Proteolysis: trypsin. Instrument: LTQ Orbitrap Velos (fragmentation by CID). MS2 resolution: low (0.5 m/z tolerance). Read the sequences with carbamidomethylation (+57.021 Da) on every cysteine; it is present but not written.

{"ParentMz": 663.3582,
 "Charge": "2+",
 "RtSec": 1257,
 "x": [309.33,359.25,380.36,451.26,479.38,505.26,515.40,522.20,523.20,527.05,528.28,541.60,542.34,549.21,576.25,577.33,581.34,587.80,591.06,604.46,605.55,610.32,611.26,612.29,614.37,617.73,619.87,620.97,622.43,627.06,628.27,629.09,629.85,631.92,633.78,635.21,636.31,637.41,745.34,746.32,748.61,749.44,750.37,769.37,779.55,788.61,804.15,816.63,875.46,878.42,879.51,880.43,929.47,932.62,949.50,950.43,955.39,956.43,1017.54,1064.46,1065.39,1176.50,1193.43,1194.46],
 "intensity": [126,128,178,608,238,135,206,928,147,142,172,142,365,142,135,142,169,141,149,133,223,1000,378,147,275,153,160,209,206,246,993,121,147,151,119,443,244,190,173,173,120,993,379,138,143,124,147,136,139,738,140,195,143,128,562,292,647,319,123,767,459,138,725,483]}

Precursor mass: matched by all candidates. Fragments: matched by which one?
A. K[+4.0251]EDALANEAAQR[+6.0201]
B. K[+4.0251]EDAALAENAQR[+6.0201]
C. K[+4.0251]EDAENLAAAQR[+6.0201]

(C)

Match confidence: 99%
Ions assigned: 309.33 y2, 359.25 b3-H2O, 380.36 y3, 451.26 y4, 505.26 y5-NH3, 522.20 y5, 523.20 y5 isotope, 549.21 a5, 577.33 b5, 635.21 y6, 636.31 y6 isotope, 749.44 y7, 750.37 y7 isotope, 804.15 b7, 875.46 b8, 878.42 y8, 879.51 y8 isotope, 929.47 b9-NH3, 949.50 y9, 950.43 y9 isotope, 1017.54 b10, 1064.46 y10, 1065.39 y10 isotope, 1176.50 y11-NH3, 1193.43 y11, 1194.46 y11 isotope